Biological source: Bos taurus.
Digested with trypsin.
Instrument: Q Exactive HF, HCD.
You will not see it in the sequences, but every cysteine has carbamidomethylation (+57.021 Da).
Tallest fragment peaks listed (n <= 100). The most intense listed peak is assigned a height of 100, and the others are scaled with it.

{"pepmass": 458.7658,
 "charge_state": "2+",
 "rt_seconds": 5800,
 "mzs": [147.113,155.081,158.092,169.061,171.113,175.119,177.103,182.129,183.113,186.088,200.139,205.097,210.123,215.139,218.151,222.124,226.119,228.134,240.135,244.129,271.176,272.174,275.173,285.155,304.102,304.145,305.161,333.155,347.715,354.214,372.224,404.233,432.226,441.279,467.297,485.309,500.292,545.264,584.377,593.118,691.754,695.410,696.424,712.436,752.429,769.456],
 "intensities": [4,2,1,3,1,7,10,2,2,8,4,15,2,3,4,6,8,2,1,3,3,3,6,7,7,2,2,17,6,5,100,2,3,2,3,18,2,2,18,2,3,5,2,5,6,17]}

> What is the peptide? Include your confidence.
FGQVIPGAK (prob. 99%)

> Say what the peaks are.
{"147.113": "y1", "155.081": "internal-PG", "158.092": "internal-GQ-CO", "177.103": "a2", "186.088": "internal-GQ", "200.139": "y2-H2O", "205.097": "b2", "218.151": "y2", "226.119": "internal-PGA", "228.134": "internal-QV", "275.173": "y3", "285.155": "internal-GQV", "305.161": "a3", "333.155": "b3", "354.214": "y4-H2O", "372.224": "y4", "404.233": "a4", "432.226": "b4", "485.309": "y5", "584.377": "y6", "695.410": "y7-NH3", "712.436": "y7", "752.429": "y8-NH3", "769.456": "y8"}

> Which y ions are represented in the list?
y1, y2, y3, y4, y5, y6, y7 and y8.

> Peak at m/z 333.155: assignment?
Ion b3 is the peak at m/z 333.155: the first 3 residues (FGQ), charge 1+.

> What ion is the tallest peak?
Peak at m/z 372.224, assigned y4: the last 4 residues (PGAK), charge 1+.